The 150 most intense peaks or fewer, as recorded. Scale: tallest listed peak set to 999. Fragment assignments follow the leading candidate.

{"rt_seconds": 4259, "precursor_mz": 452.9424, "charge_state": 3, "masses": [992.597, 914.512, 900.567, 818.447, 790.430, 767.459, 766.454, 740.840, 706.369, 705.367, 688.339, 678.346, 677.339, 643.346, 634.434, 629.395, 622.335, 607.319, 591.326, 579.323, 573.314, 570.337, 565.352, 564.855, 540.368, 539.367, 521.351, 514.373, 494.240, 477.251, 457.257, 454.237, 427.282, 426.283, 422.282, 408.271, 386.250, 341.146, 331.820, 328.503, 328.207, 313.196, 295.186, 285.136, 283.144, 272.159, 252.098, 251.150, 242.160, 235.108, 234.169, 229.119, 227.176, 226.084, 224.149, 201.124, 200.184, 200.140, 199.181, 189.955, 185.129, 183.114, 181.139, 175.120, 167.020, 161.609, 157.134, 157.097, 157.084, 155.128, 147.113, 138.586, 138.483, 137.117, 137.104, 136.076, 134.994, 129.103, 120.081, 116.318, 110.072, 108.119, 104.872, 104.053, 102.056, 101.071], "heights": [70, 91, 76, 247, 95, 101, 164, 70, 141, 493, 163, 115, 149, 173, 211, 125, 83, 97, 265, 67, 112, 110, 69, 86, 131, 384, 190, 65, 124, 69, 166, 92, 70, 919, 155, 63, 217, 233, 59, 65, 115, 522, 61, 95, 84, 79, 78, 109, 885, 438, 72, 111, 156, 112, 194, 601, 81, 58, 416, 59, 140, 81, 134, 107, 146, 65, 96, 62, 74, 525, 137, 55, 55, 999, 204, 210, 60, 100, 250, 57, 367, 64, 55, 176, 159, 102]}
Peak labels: 155.128 y1, 242.160 y2, 313.196 y3, 426.283 y4, 539.367 y5, 992.597 y9, 564.855 y10++, 229.119 b2, 591.326 b5, 705.367 b6, 818.447 b7, 137.117 y1-H2O, 224.149 y2-H2O, 295.186 y3-H2O, 408.271 y4-H2O, 521.351 y5-H2O, 634.434 y6-H2O, 573.314 b5-H2O, 688.339 b6-NH3, 914.512 b8-NH3, 201.124 a2, 157.134 internal LA-CO, 185.129 internal LA, 199.181 internal LL-CO, 227.176 internal LL, 234.169 internal K(+8.01)P, 272.159 internal LAS, 341.146 internal PEN, 102.056 immonium E, 200.184 internal LL-CO 13C, 427.282 y4 13C, 540.368 y5 13C, 565.352 y10++ 13C, 706.369 b6 13C
Likeliest peptide: DLK(+8.01)PENLLLASK(+8.01)
Confidence in the match: very strong, 99%
Theoretical neutral mass: 1355.7995 Da; Precursor error: +4.3 ppm; Measured neutral mass: 1355.805 Da

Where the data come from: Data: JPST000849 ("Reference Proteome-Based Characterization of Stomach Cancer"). The sample material stems from Homo sapiens. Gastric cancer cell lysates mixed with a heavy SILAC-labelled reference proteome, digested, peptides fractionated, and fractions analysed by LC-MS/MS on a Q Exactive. Sample details: strain: SNU-16; material: cells; health: stomach cancer; fraction: fraction 6. The proteins had been digested by trypsin. The spectra come from Q Exactive, and fragmentation was by HCD.